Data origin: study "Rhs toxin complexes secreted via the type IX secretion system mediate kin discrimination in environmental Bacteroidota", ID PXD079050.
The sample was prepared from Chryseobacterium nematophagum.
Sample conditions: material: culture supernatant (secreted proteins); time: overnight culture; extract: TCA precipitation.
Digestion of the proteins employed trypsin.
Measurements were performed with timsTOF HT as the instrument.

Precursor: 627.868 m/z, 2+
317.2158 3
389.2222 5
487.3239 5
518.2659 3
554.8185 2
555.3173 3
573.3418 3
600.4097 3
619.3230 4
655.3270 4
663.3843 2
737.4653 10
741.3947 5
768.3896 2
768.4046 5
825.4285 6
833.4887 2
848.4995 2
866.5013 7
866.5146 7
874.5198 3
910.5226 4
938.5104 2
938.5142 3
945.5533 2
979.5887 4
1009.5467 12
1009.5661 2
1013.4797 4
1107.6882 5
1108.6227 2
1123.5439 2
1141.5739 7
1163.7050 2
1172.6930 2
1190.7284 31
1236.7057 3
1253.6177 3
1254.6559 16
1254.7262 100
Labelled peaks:
317.2158 → y3
487.3239 → y5
600.4097 → y6
737.4653 → y7
866.5146 → y8
979.5887 → y9
1107.6882 → y10
389.2222 → b3
518.2659 → b4
655.3270 → b5
768.4046 → b6
825.4285 → b7
938.5142 → b8
1009.5467 → b9
1108.6227 → b10
554.8185 → b10++
848.4995 → y8-H2O
874.5198 → b8-CH4SO
945.5533 → b9-CH4SO
910.5226 → a8
1254.7262 → p
555.3173 → b10++ 13C
ID: M[+15.9949]KLEHIGIAVK
How sure: high, 99%
PTMs: oxidation on M1 | Chemical formula: C56H99N15O15S | Explained intensity: 66% | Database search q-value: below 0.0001 | Protein: Methylmalonyl-CoA epimerase (mce, A0A3M7LE78) | Protein's organism: Chryseobacterium nematophagum | Order taken from the database: none